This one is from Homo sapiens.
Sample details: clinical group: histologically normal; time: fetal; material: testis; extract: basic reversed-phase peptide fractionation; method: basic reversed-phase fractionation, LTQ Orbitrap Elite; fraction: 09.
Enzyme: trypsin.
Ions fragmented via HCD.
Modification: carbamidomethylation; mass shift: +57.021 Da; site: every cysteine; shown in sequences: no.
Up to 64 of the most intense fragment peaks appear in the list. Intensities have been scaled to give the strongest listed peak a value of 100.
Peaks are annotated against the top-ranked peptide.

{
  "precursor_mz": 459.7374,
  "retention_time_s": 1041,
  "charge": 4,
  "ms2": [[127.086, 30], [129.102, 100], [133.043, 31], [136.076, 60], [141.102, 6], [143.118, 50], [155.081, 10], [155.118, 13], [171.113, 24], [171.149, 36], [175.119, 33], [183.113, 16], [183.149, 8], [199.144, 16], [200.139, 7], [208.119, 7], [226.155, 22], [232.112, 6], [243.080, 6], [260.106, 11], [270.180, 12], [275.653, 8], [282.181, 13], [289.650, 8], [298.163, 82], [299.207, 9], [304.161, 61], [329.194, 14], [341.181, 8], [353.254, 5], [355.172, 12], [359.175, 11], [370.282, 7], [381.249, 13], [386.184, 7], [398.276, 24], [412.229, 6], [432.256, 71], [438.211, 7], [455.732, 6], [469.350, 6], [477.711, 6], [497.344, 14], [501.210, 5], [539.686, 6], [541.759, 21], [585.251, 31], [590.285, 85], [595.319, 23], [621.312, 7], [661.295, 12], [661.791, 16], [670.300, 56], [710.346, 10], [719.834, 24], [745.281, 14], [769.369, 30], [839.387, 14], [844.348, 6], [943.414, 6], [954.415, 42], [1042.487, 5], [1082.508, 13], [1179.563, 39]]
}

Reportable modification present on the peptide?
Yes, it bears deamidation on Q14.

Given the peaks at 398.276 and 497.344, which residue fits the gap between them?
Difference 99.068, in line with valine (V) (residue mass 99.068).

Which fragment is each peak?
175.119: y1 +R, 304.161: y2 +Q[Deamidated], 432.256: y3 +K, 595.319: y4 +Y, 298.163: y4²⁺, 710.346: y5 +D, 839.387: y6 +E, 954.415: y7 +D, 477.711: y7²⁺, 1082.508: y8 +K, 541.759: y8²⁺, 1179.563: y9 +P, 590.285: y9²⁺, 670.300: y10²⁺ +C, 719.834: y11²⁺ +V, 769.369: y12²⁺ +V, 200.139: b2 +KA, 299.207: b3 +V, 398.276: b4 +V, 497.344: b5 +V, 329.194: b6²⁺ +C, 621.312: b11²⁺, 208.119: y3-NH3²⁺, 289.650: y4-NH3²⁺, 661.295: y10-H2O²⁺, 661.791: y10-NH3²⁺, 183.113: b2-NH3, 282.181: b3-NH3, 141.102: b3-H2O²⁺, 381.249: b4-NH3, 370.282: a4, 469.350: a5, 143.118: internal AV-CO, 171.113: internal AV, 171.149: internal VV-CO, 199.144: internal VV, 226.155: internal PK, 232.112: internal VC-CO, 260.106: internal VC, 270.180: internal AVV, 341.181: internal PKD, 359.175: internal VVC, 386.184: internal CPK, 501.210: internal CPKD, 585.251: internal PKDED, 133.043: immonium C(cam), 136.076: immonium Y

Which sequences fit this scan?
KAVVVCPKDEDYKQ[Deamidated]R
How sure: 0.99

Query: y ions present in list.
y1, y2, y3, y4, y5, y6, y7, y8, y9, y10, y11 and y12.

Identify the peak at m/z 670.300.
At m/z 670.300 the ion is y10²⁺, which denotes the last 10 residues (CPKDEDYKQR), charge 2+.